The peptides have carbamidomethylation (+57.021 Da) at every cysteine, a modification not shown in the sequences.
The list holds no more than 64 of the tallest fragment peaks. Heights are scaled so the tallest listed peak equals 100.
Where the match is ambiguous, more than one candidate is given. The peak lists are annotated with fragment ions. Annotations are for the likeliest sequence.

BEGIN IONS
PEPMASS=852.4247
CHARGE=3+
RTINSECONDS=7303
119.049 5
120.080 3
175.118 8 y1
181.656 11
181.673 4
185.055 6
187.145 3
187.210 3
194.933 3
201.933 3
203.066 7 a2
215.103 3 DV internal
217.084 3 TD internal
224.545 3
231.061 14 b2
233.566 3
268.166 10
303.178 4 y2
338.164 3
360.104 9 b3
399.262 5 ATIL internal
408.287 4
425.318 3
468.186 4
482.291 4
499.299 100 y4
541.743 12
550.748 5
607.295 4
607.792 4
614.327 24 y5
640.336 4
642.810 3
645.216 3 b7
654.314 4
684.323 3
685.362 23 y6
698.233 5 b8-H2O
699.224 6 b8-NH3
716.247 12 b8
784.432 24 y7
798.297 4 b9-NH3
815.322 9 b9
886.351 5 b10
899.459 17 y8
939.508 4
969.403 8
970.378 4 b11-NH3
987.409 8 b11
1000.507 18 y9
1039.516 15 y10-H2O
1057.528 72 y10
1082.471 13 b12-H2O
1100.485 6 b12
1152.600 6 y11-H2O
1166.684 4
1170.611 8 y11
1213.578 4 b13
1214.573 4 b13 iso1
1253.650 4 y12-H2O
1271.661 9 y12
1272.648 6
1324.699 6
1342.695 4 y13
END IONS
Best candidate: DDEGGGNAVATILATLGTDVADPVQR (prob. 0.99)
PTMs: none
Elemental formula: C106H175N31O42
Theoretical neutral mass: 2554.2511 Da
Precursor error: +0.5 ppm
Source protein: Putative diacyglycerol O-acyltransferase Rv3480c (Rv3480c, P9WKA7)
Protein positions: 333-358
Observed mass: 2554.252 Da
Order not fixed by the main ion series: G4-N7, P23-V24

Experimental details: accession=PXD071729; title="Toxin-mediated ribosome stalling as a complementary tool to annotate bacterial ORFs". Sample: Mycobacterium tuberculosis H37Rv. Protein digestion was performed with trypsin. Instrument used: Orbitrap Eclipse.